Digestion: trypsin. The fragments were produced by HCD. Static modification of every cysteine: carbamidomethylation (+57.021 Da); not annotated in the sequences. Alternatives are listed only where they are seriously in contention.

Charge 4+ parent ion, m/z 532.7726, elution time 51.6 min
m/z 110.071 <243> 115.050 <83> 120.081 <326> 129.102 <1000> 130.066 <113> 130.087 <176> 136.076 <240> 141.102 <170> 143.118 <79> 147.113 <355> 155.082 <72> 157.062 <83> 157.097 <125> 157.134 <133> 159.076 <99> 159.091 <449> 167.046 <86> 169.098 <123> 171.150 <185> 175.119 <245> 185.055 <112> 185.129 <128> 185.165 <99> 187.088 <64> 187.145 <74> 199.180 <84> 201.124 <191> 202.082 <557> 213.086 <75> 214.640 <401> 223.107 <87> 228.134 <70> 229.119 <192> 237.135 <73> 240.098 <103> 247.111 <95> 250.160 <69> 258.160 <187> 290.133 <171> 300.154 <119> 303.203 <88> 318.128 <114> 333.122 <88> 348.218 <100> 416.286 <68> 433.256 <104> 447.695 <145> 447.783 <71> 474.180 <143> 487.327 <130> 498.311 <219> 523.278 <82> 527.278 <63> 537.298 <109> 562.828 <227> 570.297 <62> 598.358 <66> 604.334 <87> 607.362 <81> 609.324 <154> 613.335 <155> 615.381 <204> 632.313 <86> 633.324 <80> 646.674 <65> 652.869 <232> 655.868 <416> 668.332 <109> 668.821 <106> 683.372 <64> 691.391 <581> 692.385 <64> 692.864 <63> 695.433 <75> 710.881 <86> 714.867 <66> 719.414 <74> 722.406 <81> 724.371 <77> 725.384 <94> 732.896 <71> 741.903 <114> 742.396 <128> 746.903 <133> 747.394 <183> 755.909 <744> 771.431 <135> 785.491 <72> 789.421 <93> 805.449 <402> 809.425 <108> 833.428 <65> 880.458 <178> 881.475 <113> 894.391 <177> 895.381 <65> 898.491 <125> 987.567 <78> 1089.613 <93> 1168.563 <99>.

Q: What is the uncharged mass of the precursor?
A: Result 2127.061 Da; calc: (m/z − 1.00728) × 4.

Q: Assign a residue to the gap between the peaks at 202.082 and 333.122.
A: Subtraction gives 131.040, which matches the residue mass of methionine (M) (131.040).

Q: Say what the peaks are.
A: {"y1 +R": 175.119, "y4 2+ +PAR": 250.160, "y6 +PV": 695.433, "y6 2+": 348.218, "y8 2+ +AK": 447.783, "y9 2+ +T": 498.311, "y10 2+ +E": 562.828, "y11 2+ +W": 655.868, "y12 2+ +A": 691.391, "y13 2+ +E": 755.909, "y14 2+ +V": 805.449, "y14 3+": 537.298, "y15 2+ +W": 898.491, "b2 +SN": 202.082, "b3 +M": 333.122, "y13-H2O 2+": 746.903, "y13-NH3 2+": 747.394, "b2-NH3": 185.055, "VEA internal": 300.154, "Imm-W": 159.091}

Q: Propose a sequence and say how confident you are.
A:
1. SNMWVEAWETAKPVPARR: 99%